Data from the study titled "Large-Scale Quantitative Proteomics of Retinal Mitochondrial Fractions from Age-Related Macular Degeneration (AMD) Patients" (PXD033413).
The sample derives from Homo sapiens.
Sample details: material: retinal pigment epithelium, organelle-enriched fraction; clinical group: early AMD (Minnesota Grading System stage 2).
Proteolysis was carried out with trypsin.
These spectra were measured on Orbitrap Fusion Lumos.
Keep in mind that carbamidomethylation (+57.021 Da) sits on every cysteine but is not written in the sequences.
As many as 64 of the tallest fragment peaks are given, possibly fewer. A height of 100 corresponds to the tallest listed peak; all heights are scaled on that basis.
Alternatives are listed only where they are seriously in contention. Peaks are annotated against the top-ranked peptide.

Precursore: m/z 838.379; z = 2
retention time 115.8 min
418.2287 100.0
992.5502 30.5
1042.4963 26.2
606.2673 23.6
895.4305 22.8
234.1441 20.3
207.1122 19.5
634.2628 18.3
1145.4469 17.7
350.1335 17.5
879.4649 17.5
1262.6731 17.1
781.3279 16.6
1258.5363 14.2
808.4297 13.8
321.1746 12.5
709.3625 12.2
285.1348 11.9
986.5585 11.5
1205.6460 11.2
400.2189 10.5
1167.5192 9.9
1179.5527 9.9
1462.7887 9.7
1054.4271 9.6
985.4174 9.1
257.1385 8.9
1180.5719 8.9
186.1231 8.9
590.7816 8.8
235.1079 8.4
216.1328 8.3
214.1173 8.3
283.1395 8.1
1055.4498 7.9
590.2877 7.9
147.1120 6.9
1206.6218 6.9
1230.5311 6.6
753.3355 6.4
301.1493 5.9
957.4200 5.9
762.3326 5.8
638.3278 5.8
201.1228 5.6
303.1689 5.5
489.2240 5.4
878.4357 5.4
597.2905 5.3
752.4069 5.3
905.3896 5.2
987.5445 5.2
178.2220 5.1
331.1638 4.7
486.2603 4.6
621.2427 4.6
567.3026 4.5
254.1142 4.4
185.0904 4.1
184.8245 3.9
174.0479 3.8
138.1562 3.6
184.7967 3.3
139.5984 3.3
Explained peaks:
m/z 147.1120: y(1)
m/z 234.1441: y(2)
m/z 321.1746: y(3)
m/z 418.2287: y(4)
m/z 895.4305: y(8)
m/z 1042.4963: y(9)
m/z 1179.5527: y(10)
m/z 590.2877: y(10)^2
m/z 235.1079: b(2)
m/z 350.1335: b(3)
m/z 634.2628: b(5)
m/z 781.3279: b(6)
m/z 985.4174: b(8)
m/z 1145.4469: b(9)
m/z 1258.5363: b(10)
m/z 216.1328: y(2)-H2O
m/z 303.1689: y(3)-H2O
m/z 400.2189: y(4)-H2O
m/z 207.1122: a(2)
m/z 606.2673: a(5)
m/z 753.3355: a(6)
m/z 957.4200: a(8)
m/z 1230.5311: a(10)
m/z 185.0904: internal PS
m/z 257.1385: internal FH-CO
m/z 285.1348: internal FH
m/z 489.2240: internal FHFG
First choice: SFDFHFGFCIPSSK (99%)
Modifications: only the fixed ones
Chemical formula: C79H106N18O21S
Explained intensity: 59%
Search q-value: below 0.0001
Protein's organism: Homo sapiens
Observed mass: 1674.743 Da